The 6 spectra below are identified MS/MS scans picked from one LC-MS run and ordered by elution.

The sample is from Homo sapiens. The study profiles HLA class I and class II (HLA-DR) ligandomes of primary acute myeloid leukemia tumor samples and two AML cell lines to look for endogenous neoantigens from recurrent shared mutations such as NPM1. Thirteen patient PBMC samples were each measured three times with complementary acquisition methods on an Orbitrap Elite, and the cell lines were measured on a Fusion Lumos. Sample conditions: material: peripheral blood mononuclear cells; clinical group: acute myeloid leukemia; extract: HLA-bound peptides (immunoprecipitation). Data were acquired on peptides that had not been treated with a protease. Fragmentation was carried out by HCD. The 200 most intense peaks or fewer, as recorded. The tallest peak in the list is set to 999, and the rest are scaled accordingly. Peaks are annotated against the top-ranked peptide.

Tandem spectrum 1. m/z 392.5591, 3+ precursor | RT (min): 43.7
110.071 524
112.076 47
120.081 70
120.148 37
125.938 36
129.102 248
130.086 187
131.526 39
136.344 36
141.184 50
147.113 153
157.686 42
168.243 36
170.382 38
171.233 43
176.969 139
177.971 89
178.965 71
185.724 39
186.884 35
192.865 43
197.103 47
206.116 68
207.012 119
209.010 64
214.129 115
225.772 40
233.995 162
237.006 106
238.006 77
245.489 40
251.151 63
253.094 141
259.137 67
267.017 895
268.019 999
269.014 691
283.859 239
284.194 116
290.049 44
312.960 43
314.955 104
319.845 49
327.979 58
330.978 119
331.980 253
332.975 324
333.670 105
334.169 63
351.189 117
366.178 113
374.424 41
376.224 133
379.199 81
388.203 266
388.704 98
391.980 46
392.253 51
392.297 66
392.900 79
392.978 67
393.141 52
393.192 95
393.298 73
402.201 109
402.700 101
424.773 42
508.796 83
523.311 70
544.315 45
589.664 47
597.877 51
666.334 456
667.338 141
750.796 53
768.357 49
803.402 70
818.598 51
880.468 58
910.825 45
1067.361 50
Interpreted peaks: y1 at 147.113; b2 at 214.129; b3 at 351.189; b6 at 666.334; b6(2+) at 333.670; b7(2+) at 402.201; y1-18 at 129.102; y1-17 at 130.086; b2-17 at 197.103; internal LDH at 366.178; Imm-H at 110.071; b6(2+) 13C at 334.169; b7(2+) 13C at 402.700; b6 13C at 667.338
ID: GRHSLDHLLK [98%]
Calculated mass: 1174.6571 Da; Explained intensity: 25%; Backbone bonds with an ion: 5 of 9; Taxon: Homo sapiens

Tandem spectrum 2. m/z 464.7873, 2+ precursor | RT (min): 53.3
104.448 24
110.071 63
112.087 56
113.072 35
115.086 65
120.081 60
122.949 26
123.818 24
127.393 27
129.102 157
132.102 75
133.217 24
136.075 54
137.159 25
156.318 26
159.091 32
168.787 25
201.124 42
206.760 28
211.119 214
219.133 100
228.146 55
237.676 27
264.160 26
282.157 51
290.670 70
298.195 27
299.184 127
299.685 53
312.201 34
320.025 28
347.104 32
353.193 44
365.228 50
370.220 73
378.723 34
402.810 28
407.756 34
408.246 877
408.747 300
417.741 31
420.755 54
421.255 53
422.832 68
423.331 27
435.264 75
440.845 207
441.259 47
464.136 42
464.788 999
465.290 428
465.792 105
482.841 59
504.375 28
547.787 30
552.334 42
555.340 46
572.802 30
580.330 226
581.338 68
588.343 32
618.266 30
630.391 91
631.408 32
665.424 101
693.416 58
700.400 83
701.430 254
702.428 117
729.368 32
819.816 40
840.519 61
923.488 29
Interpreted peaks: y1 at 132.102; y2 at 219.133; y6 at 630.391; y7 at 701.430; b2 at 228.146; b3 at 299.184; b4 at 370.220; b5 at 441.259; y2-18 at 201.124; y8-17(2+) at 420.755; b2-17 at 211.119; b3-17 at 282.157; b4-17 at 353.193; b6-17 at 580.330; b6-17(2+) at 290.670; b7-17 at 693.416; precursor(2+) at 464.788; Imm-R-17 at 112.087; y8-17(2+) 13C at 421.255; precursor(2+) 13C at 465.290; precursor(2+) 13C2 at 465.792; b6-17 13C at 581.338; y7 13C at 702.428
ID: ARAAARLSL [99%]
Calculated mass: 927.5614 Da; Explained intensity: 50%; Backbone bonds with an ion: 6 of 8; Taxon: Homo sapiens

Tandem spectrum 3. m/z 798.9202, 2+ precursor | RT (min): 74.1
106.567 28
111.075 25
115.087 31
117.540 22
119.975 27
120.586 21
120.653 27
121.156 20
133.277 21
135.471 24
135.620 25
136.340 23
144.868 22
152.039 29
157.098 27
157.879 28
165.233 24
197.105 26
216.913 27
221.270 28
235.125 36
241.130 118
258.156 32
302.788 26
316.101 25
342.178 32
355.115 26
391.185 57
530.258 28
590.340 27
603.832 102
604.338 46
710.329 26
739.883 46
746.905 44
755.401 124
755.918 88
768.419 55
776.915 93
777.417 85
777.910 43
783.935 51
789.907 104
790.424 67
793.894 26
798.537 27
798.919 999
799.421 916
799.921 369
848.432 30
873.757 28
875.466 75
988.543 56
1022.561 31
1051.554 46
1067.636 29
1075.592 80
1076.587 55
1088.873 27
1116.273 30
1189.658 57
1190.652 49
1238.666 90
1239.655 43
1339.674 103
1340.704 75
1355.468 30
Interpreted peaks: y4 at 391.185; y9 at 875.466; y10 at 988.543; y11 at 1075.592; y13 at 1339.674; b2 at 258.156; b11(2+) at 603.832; y5-17 at 530.258; y14-17(2+) at 739.883; b2-17 at 241.130; b3-17 at 342.178; b8-18 at 848.432; precursor-18(2+) at 789.907; precursor(2+) at 798.919; b11(2+) 13C at 604.338; precursor(2+) 13C at 799.421; precursor(2+) 13C2 at 799.921; y11 13C at 1076.587
ID: TRTYSLGSALRPSTS [90%]
Calculated mass: 1595.8267 Da; Explained intensity: 63%; Backbone bonds with an ion: 5 of 14; Taxon: Homo sapiens

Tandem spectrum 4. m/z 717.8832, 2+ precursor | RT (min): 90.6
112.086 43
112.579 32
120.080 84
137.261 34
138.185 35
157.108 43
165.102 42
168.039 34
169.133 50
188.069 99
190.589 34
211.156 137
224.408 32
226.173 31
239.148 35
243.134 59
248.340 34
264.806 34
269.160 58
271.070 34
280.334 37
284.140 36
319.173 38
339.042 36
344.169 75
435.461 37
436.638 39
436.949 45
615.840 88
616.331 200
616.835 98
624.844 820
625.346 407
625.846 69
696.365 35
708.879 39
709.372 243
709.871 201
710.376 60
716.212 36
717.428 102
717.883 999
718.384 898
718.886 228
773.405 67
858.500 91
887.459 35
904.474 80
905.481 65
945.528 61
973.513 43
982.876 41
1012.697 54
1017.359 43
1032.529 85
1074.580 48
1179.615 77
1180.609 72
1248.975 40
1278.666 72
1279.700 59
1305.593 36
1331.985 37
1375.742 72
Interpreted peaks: y8 at 904.474; y9 at 1032.529; y10 at 1179.615; y11 at 1278.666; b7 at 773.405; b9 at 973.513; b10 at 1074.580; b11(2+) at 615.840; y2-17 at 344.169; y8-17 at 887.459; b2-17 at 239.148; a9 at 945.528; precursor-18(2+) at 708.879; precursor-17(2+) at 709.372; precursor(2+) at 717.883; Imm-R-17 at 112.086; Imm-F at 120.080; precursor-17(2+) 13C at 709.871; precursor-17(2+) 13C2 at 710.376; precursor(2+) 13C at 718.384; precursor(2+) 13C2 at 718.886; y8 13C at 905.481; y10 13C at 1180.609
ID: RVFQGQGLSTRW [99%]
Calculated mass: 1433.7528 Da; Explained intensity: 53%; Backbone bonds with an ion: 8 of 11; Taxon: Homo sapiens

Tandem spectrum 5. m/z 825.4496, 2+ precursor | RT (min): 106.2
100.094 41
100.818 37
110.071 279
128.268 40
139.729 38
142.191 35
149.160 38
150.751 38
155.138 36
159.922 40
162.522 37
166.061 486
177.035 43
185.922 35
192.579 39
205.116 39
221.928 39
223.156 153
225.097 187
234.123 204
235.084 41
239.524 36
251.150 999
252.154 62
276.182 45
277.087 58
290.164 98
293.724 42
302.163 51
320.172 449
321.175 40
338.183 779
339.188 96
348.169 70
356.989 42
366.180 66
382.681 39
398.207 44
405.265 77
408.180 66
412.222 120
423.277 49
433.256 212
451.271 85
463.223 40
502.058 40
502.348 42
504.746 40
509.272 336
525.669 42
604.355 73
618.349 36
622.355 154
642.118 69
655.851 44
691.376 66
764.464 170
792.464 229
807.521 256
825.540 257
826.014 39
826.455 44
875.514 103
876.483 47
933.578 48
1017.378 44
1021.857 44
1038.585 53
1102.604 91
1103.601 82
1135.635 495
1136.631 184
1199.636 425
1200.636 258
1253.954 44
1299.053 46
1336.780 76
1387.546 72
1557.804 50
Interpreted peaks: y3 at 408.180; y6 at 691.376; y8 at 876.483; y11 at 1199.636; b2 at 251.150; b3 at 338.183; b4 at 451.271; y10-64 at 1038.585; y11-64 at 1135.635; b3-18 at 320.172; b4-18 at 433.256; a2 at 223.156; internal HS at 225.097; internal M[+15.9949]E at 277.087; internal PEGK at 412.222; internal PPEGK at 509.272; internal PPEGKL at 622.355; Imm-H at 110.071; b2 13C at 252.154; b3-18 13C at 321.175; b3 13C at 339.188; y11-64 13C at 1136.631; y11 13C at 1200.636
ID: IHSLPPEGKLGIM[+15.9949]EL [90%]
Calculated mass: 1648.8858 Da; Explained intensity: 58%; Backbone bonds with an ion: 6 of 14; Taxon: Homo sapiens

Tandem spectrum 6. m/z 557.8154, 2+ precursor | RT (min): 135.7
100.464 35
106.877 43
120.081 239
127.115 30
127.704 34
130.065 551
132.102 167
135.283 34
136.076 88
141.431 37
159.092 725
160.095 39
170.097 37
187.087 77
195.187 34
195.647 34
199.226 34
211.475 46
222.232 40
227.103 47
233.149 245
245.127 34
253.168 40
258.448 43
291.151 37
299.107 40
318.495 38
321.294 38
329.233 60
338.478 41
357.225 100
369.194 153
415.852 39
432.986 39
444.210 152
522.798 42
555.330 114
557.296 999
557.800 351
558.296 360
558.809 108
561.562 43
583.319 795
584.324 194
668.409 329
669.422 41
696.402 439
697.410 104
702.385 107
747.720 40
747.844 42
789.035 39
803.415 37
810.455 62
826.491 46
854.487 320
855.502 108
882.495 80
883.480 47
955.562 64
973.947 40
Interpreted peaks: y1 at 132.102; y2 at 233.149; b3 at 357.225; b5 at 583.319; b6 at 696.402; a3 at 329.233; a6 at 668.409; internal PE at 227.103; Imm-W at 159.092; Imm-W 13C at 160.095; b5 13C at 584.324; b6 13C at 697.410
ID: RSLPEIWTL [99%]
Calculated mass: 1113.6182 Da; Explained intensity: 39%; Backbone bonds with an ion: 5 of 8; Taxon: Homo sapiens